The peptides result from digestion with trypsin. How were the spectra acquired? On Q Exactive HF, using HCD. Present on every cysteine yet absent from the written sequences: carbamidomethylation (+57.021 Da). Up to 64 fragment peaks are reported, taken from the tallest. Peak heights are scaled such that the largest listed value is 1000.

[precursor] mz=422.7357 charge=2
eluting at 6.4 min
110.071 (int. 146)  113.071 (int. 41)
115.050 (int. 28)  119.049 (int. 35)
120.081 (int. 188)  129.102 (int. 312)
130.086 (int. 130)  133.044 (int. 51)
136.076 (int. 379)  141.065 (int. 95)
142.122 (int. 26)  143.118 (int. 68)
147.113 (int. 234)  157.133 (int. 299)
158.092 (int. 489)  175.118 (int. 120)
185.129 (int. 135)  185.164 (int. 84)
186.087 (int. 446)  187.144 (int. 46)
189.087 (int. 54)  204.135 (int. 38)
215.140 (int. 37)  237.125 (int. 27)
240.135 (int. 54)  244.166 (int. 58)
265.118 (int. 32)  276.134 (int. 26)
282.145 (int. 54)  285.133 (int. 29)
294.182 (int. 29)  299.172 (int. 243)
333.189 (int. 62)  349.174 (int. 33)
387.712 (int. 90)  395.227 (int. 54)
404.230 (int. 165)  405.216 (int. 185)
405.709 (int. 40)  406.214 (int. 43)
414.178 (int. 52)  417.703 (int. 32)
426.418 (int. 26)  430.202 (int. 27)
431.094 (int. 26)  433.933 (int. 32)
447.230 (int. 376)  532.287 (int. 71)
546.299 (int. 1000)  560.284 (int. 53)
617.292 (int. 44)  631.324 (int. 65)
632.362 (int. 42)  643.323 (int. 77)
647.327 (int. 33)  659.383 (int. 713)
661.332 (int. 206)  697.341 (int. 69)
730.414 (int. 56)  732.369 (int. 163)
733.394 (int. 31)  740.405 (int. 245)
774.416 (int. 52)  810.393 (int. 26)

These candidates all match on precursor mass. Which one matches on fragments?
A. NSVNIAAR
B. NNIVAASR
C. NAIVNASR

Choose C, NAIVNASR. Matched b and y ions: 2 for A, 4 for B and 8 for C.

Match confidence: high, 99%
Matched peaks: 157.133: internal AI-28, 158.092: a2, 175.118: y1, 185.129: internal AI, 186.087: b2, 282.145: b3-17, 299.172: b3, 333.189: y3, 430.202: y4-17, 447.230: y4, 546.299: y5, 659.383: y6, 730.414: y7